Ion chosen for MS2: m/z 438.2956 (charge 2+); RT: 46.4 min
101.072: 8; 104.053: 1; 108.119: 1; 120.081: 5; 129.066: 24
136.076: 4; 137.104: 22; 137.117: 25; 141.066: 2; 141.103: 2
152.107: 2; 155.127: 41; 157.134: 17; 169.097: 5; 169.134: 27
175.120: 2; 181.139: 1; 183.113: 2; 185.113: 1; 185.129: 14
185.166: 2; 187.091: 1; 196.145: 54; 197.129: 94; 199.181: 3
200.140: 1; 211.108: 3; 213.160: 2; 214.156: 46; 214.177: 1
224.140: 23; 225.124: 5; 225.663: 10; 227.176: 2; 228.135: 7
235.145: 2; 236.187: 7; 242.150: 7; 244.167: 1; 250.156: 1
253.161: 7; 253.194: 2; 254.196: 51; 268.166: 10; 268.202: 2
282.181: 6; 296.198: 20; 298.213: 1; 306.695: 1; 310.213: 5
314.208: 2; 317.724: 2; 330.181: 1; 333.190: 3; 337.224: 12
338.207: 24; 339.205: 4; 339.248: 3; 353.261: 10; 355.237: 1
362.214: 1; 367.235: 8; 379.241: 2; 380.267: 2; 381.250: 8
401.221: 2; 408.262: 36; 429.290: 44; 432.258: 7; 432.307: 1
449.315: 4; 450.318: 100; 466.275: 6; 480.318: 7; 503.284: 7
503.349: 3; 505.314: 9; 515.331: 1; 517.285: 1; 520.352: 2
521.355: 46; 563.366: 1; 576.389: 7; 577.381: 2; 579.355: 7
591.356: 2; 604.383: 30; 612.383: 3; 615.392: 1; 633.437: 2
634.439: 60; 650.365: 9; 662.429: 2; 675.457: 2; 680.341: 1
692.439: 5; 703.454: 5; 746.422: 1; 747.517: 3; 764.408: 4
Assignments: 155.127 -> y1, 254.196 -> y2, 353.261 -> y3, 450.318 -> y4, 225.663 -> y4 2+, 521.355 -> y5, 634.439 -> y6, 317.724 -> y6 2+, 747.517 -> y7, 242.150 -> b2, 355.237 -> b3, 137.117 -> y1-H2O, 236.187 -> y2-H2O, 432.307 -> y4-H2O, 224.140 -> b2-H2O, 225.124 -> b2-NH3, 337.224 -> b3-H2O, 338.207 -> b3-NH3, 408.262 -> b4-H2O, 505.314 -> b5-H2O, 604.383 -> b6-H2O, 703.454 -> b7-H2O, 101.072 -> a1, 214.156 -> a2, 429.290 -> precursor-H2O 2+, 141.103 -> internal AP-CO, 157.134 -> internal LA-CO, 169.097 -> internal AP, 169.134 -> internal PV-CO, 185.129 -> internal LA, 197.129 -> internal PV, 199.181 -> internal IL-CO, 227.176 -> internal IL, 268.166 -> internal APV, 282.181 -> internal LAP, 296.198 -> internal PVV, 298.213 -> internal ILA, 367.235 -> internal APVV, 381.250 -> internal LAPV
Hits: {"QILAPVVK[Label:13C(6)15N(2)]": "60%", "QLLAPVVK[Label:13C(6)15N(2)]": "35%"}
Neutral mass: 874.577 Da

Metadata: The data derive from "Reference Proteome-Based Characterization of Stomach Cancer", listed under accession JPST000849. Sample from Homo sapiens. Sample conditions: strain: MKN-74; material: cells; health: stomach cancer; fraction: fraction 7. Digested with trypsin. Mass spectrometer: Q Exactive. Fragmentation method: HCD.